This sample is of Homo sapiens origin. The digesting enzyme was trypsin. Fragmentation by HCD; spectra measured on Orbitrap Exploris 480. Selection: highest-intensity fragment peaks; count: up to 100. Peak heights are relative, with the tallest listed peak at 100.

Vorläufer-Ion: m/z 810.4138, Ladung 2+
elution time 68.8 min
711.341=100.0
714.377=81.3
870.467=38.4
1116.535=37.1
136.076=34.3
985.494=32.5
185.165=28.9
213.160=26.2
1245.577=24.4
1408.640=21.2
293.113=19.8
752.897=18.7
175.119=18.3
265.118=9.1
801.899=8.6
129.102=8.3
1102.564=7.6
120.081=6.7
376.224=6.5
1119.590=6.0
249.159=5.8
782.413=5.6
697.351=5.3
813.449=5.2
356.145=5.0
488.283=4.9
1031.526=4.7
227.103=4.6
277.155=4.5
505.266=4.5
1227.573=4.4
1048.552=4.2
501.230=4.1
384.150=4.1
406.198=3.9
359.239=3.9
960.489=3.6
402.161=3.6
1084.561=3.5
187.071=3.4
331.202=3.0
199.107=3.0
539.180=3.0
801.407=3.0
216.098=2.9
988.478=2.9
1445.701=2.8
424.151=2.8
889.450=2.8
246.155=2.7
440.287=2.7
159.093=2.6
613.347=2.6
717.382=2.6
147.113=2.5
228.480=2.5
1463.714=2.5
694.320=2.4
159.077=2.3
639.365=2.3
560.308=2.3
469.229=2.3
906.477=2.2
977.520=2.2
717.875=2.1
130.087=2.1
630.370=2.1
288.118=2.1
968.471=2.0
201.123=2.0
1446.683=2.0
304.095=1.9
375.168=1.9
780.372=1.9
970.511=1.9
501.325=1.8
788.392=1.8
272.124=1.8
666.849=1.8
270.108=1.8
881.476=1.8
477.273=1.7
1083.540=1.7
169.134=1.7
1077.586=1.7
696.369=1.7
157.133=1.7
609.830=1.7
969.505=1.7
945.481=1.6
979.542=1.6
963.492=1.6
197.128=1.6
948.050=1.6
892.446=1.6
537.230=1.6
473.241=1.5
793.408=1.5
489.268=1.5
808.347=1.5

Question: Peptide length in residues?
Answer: It contains 15 residues.

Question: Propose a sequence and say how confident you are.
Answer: DATNVAAAFEEAVRR (99%)

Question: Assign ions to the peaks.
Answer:
mz,ion
175.119,y1
501.325,y4
630.370,y5
906.477,y7
977.520,y8
1048.552,y9
1119.590,y10
609.830,y11++
666.849,y12++
717.382,y13++
752.897,y14++
187.071,b2
288.118,b3
402.161,b4
501.230,b5
1445.701,b14
613.347,y5-NH3
889.450,y7-NH3
960.489,y8-NH3
1031.526,y9-NH3
1102.564,y10-NH3
270.108,b3-H2O
384.150,b4-H2O
159.077,a2
801.407,precursor-H2O++
801.899,precursor-NH3++
120.081,F immonium